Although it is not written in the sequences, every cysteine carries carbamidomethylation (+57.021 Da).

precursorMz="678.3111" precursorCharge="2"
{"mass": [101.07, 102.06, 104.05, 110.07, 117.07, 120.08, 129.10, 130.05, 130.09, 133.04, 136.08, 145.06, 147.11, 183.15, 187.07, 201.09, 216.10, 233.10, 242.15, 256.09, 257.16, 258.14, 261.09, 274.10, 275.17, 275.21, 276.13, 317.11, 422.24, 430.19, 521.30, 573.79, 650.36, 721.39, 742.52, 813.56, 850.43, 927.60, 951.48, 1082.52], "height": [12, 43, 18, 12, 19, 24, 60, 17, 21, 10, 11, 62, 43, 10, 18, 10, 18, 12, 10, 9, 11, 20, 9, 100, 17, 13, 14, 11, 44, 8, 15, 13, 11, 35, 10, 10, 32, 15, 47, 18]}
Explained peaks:
y1: 147.11
y2: 275.17
y3: 422.24
y4: 521.30
y5: 650.36
y6: 721.39
y7: 850.43
y8: 951.48
y9: 1082.52
b2: 145.06
b3: 274.10
y1-H2O: 129.10
y1-NH3: 130.09
y2-H2O: 257.16
y2-NH3: 258.14
b3-H2O: 256.09
a2: 117.07
int. GE: 187.07
int. EA: 201.09
int. MT: 233.10
int. EM: 261.09
int. FQ: 276.13
imm. Q: 101.07
imm. E: 102.06
imm. M: 104.05
imm. F: 120.08
Sequence: SGEMTEAEVFQK
Match probability: 99%
Modifications: none
Intensity explained: 81%
Observed mass: 1354.608 Da

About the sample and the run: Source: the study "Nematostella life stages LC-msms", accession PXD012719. The specimen is from Nematostella vectensis. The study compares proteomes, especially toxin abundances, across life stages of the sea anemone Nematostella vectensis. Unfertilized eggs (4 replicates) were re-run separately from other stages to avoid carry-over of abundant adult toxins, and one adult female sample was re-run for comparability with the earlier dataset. Proteolysis was carried out with trypsin. The instrument was Q Exactive, and the fragmentation method was HCD.